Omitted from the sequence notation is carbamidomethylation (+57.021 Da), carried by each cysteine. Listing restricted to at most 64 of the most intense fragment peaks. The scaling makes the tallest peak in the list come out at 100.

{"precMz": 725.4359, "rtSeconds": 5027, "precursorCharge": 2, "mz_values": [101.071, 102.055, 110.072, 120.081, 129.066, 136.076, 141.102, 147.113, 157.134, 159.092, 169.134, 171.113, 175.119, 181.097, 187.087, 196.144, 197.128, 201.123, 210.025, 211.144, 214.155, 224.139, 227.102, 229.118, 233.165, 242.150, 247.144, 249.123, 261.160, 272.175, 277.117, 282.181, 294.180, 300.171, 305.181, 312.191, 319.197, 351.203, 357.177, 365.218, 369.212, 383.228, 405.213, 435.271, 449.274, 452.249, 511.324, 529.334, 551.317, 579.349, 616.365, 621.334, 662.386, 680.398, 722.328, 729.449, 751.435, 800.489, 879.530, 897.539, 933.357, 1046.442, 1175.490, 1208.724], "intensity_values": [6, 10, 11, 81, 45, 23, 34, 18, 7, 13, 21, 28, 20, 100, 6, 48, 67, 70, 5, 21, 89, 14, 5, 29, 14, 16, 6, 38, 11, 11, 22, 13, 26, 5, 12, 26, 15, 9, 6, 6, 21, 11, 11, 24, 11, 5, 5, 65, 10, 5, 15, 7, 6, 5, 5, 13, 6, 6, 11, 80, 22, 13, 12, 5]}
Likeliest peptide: QIPTIPALSPLTAK - 99%
Mods: none
Formula: C67H116N16O19
Calculated mass: 1448.8603 Da
Matched intensity: 39%
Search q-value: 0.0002
Source protein: Mitochondrial import receptor subunit TOM40 (TOM40, P23644)
Species: Saccharomyces cerevisiae
Neutral mass: 1448.857 Da
Specificity: one end was not made by the enzyme
Residues whose order the peaks leave open: Q1-I2, P3-I5, P10-L11, T12-A13
Ion assignments: 101.071 -> a1, 147.113 -> y1, 201.123 -> y2-NH3, 214.155 -> a2, 224.139 -> b2-H2O, 242.150 -> b2, 282.181 -> internal IPA, 294.180 -> internal IPT-H2O, 312.191 -> internal IPT, 319.197 -> y3, 369.212 -> internal PALS, 383.228 -> internal TIPA, 449.274 -> y9 2+, 511.324 -> y5-H2O, 529.334 -> y5, 579.349 -> internal PALSPL, 616.365 -> y6, 729.449 -> y7, 800.489 -> y8, 879.530 -> y9-H2O, 897.539 -> y9, 1208.724 -> y12

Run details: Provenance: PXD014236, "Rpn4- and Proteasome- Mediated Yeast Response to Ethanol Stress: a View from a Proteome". Origin (species): Saccharomyces cerevisiae. Recorded for this sample: medium: YPD. Digest: trypsin. Source instrument: Q Exactive HF.